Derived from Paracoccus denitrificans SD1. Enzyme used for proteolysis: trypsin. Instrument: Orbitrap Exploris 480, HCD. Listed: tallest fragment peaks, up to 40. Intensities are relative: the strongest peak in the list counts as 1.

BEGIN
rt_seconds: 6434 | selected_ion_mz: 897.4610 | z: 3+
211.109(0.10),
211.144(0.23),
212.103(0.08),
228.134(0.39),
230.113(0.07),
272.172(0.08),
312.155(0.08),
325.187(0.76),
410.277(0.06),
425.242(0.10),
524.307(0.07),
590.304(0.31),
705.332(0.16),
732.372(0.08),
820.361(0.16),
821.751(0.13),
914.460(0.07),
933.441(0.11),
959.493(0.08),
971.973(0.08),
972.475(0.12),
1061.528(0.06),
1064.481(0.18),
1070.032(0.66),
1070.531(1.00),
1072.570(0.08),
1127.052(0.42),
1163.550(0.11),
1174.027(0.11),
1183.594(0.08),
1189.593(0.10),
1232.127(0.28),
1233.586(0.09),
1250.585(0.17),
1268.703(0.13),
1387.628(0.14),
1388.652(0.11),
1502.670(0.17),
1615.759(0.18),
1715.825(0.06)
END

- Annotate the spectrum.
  {"y19^2 M+1": 1070.531, "b3": 325.187, "y19^2": 1070.032, "y20^2": 1127.052, "b2": 228.134, "y5": 590.304, "y22^2": 1232.127, "int. PL": 211.144, "y9": 1064.481, "y14": 1615.759, "y13": 1502.670, "y11": 1250.585, "y6": 705.332, "y7": 820.361, "y22^3": 821.751, "y17^2 M+1": 972.475, "y10": 1163.550, "y8": 933.441, "b2-17": 211.109, "int. PVDL": 425.242, "y21^2": 1183.594, "y17^2": 971.973, "int. PVD": 312.155, "int. NP": 212.103, "y2": 272.172, "y16^2": 914.460, "int. PVDLV": 524.307}

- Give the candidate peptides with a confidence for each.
  INPLNPVDLVIDHSVMIDDFGNPR
Certainty: 99%